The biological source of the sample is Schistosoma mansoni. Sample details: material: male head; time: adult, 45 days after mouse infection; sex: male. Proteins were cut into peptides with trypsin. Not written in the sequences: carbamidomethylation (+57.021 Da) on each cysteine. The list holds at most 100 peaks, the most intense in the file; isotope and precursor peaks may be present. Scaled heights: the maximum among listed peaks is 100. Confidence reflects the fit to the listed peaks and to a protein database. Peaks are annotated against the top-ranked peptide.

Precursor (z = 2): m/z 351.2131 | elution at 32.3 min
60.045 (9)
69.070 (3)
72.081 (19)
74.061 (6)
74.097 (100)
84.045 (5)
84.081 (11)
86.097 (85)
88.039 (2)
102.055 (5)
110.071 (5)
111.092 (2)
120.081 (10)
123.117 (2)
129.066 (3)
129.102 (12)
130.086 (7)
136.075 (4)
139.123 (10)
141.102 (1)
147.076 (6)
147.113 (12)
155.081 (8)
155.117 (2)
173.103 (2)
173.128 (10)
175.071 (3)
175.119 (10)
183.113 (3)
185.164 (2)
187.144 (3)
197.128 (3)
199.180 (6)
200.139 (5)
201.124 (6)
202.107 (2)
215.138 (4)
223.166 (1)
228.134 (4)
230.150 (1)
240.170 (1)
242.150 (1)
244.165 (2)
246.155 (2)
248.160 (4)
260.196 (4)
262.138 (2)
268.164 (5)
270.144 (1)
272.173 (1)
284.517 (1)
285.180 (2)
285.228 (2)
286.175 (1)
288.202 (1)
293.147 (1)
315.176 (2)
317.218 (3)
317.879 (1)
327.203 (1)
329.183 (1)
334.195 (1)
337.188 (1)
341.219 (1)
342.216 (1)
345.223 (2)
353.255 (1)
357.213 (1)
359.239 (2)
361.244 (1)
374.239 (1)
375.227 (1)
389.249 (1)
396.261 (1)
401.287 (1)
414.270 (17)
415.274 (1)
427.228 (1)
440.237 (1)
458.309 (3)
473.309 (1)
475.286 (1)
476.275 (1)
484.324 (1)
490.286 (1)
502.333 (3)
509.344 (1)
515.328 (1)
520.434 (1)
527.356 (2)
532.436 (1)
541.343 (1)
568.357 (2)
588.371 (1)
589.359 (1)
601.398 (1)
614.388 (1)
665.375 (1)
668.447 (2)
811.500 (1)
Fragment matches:
147.113	y1
260.196	y2
317.218	y3
414.270	y4
527.356	y5
614.388	y6
175.071	b2
129.102	y1-H2O
130.086	y1-NH3
396.261	y4-H2O
270.144	b3-H2O
60.045	a1
147.076	a2
268.164	internal-LPG
84.081	imm. K-NH3
86.097	imm. L/I
415.274	y4 M+1
Likeliest peptide: SSLPGLK
Certainty: near certain, 98%
Modifications: none; Chemical formula: C31H56N8O10; Theoretical neutral mass: 700.4119 Da; Precursor error: -0.4 ppm; Intensity explained: 37%; Residues the ladder does not order: none